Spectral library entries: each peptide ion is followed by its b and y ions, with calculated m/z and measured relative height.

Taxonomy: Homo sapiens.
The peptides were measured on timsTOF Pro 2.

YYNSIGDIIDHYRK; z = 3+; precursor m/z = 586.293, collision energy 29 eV
1. 558.793 / 999 (y9++)
2. 416.227 / 899 (y6++)
3. 715.873 / 782 (y12++)
4. 466.277 / 616 (y3)
5. 831.447 / 500 (y6)
6. 472.769 / 416 (y7++)
7. 658.852 / 416 (y11++)
8. 441.177 / 366 (b3)
9. 603.336 / 333 (y4)
10. 1154.536 / 333 (b10)
11. 1116.580 / 183 (y9)
12. 1229.664 / 183 (y10)

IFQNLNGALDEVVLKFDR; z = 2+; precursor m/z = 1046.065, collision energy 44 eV
1. 730.388 / 999 (b6)
2. 389.218 / 726 (b3)
3. 616.345 / 704 (b5)
4. 1361.742 / 636 (y12)
5. 565.309 / 272 (y4)
6. 1233.684 / 272 (y10)
7. 678.393 / 227 (y5)

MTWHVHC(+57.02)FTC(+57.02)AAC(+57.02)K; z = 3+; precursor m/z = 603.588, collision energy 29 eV
1. 839.358 / 999 (y13++)
2. 396.684 / 791 (b6++)
3. 695.794 / 747 (y11++)
4. 449.218 / 683 (y4)
5. 307.143 / 611 (y2)
6. 378.181 / 589 (y3)
7. 577.731 / 532 (y9++)
8. 550.234 / 503 (b8++)
9. 1154.454 / 489 (y9)
10. 710.296 / 481 (y6)
11. 857.364 / 481 (y7)
12. 476.699 / 467 (b7++)
13. 609.248 / 446 (y5)
14. 788.834 / 446 (y12++)
15. 627.265 / 395 (y10++)
16. 716.291 / 388 (b11++)
17. 1017.395 / 374 (y8)
18. 509.201 / 367 (y8++)
19. 600.758 / 352 (b9++)
20. 792.361 / 345 (b6)
21. 751.810 / 280 (b12++)
22. 1253.522 / 230 (y10)
23. 655.302 / 201 (b5)
24. 680.773 / 172 (b10++)
25. 556.234 / 151 (b4)
26. 419.175 / 122 (b3)

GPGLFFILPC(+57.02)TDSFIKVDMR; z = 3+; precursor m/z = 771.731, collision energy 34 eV
1. 734.850 / 999 (y12++)
2. 995.534 / 850 (y8)
3. 212.103 / 744 (b3)
4. 619.324 / 584 (b6)
5. 1211.609 / 521 (y10)
6. 306.159 / 510 (y2)
7. 995.002 / 478 (y16++)
8. 472.255 / 468 (b5)
9. 1004.516 / 468 (b18++)
10. 921.468 / 383 (y15++)
11. 845.492 / 372 (b8)
12. 791.392 / 330 (y13++)
13. 761.434 / 319 (y6)
14. 847.934 / 255 (y14++)
15. 606.308 / 117 (y10++)
16. 1318.650 / 117 (b12)
17. 520.255 / 106 (y4)
18. 648.350 / 106 (y5)
19. 732.408 / 106 (b7)
20. 1468.692 / 106 (y12)

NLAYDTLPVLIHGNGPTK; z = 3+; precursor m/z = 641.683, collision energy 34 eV
1. 566.827 / 999 (y11++)
2. 1132.647 / 945 (y11)
3. 823.442 / 859 (y8)
4. 573.299 / 774 (y6)
5. 710.358 / 580 (y7)
6. 1035.595 / 548 (y10)
7. 402.235 / 387 (y4)
8. 516.278 / 387 (y5)
9. 468.767 / 365 (y9++)
10. 299.171 / 279 (b3)
11. 1346.779 / 258 (y13)
12. 673.893 / 247 (y13++)
13. 936.526 / 118 (y9)
14. 1245.731 / 118 (y12)
15. 345.213 / 107 (y3)

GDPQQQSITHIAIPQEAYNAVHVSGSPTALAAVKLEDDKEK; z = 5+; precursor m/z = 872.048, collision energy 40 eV
1. 872.437 / 999 (b16++)
2. 1048.055 / 976 (y20++)
3. 546.757 / 883 (b10++)
4. 1413.694 / 790 (b27++)
5. 929.991 / 720 (y18++)
6. 1389.712 / 616 (b13)
7. 603.299 / 604 (b11++)
8. 587.819 / 593 (y10++)
9. 276.155 / 558 (y2)
10. 1103.594 / 488 (y9)
11. 679.880 / 453 (y12++)
12. 398.167 / 360 (b4)
13. 404.250 / 349 (y3)
14. 438.719 / 349 (y7++)
15. 1174.631 / 349 (y10)
16. 654.284 / 290 (b6)
17. 526.226 / 267 (b5)
18. 1245.668 / 256 (y11)
19. 1429.790 / 139 (y13)
20. 519.277 / 128 (y4)
21. 695.360 / 128 (b13++)
22. 1004.526 / 128 (y8)
23. 1627.890 / 128 (y15)